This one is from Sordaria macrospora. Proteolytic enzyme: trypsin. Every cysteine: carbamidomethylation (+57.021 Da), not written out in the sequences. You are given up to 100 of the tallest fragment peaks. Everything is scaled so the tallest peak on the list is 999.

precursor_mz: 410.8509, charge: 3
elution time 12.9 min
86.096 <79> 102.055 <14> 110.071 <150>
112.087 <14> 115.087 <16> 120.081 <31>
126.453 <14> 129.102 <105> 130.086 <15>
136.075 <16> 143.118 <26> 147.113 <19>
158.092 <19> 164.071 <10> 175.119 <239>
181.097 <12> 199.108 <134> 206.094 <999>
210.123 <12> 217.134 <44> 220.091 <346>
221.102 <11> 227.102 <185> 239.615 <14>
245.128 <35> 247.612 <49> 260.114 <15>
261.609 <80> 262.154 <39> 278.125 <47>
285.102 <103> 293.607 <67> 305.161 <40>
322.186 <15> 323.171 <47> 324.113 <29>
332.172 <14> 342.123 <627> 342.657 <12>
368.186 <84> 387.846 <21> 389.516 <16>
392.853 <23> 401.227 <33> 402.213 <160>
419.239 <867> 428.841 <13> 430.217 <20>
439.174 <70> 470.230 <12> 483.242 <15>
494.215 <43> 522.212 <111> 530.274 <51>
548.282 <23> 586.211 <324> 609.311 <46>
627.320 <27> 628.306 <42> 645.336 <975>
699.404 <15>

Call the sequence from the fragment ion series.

A precursor at m/z 410.8509 with charge 3+ means a neutral mass of 1229.531 Da.

y series, read from the C-terminus, starting from water plus a proton (19.018):
y1 175.119: +156.101 = R
y2 322.186: +147.067 = F
y3 419.239: +97.053 = P
y4 548.282: +129.043 = E
y5 645.336: +97.054 = P
Spacing between the final y ion and MH+: 585.20 = residues not identified by this step

Here is the b series, read from the N-terminus and starting from a proton (1.007):
b2 285.102: +284.095 = a gap that may be H + M(+15.99) (this step gives no order)
b3 342.123: +57.021 = G
b4 439.174: +97.051 = P
b5 586.211: +147.037 = M(+15.99)

Sequence with mass gaps: (284.095 Da)GPM[Oxidation]PEPFR.

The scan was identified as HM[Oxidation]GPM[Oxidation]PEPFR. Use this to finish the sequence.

HM[Oxidation] accounts for the 284.095 gap (calc. 284.094).
Peptide mass: 1229.532 Da (calculated).

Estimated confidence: very strong, 99%
Annotated peaks:
  102.055 immonium E
  110.071 immonium H
  112.087 immonium R-NH3
  120.081 immonium F
  158.092 y1-NH3
  175.119 y1
  199.108 internal PE-CO
  210.123 y3++
  217.134 internal PF-CO
  220.091 b4++
  221.102 b2-CH4SO
  227.102 internal PE
  245.128 internal PF
  278.125 b3-CH4SO
  285.102 b2
  293.607 b5++
  305.161 y2-NH3
  322.186 y2
  323.171 y5++
  324.113 b3-H2O
  342.123 b3
  389.516 precursor-CH4SO+++
  401.227 y3-H2O
  402.213 y3-NH3
  419.239 y3
  439.174 b4
  522.212 b5-CH4SO
  530.274 y4-H2O
  548.282 y4
  586.211 b5
  627.320 y5-H2O
  628.306 y5-NH3
  645.336 y5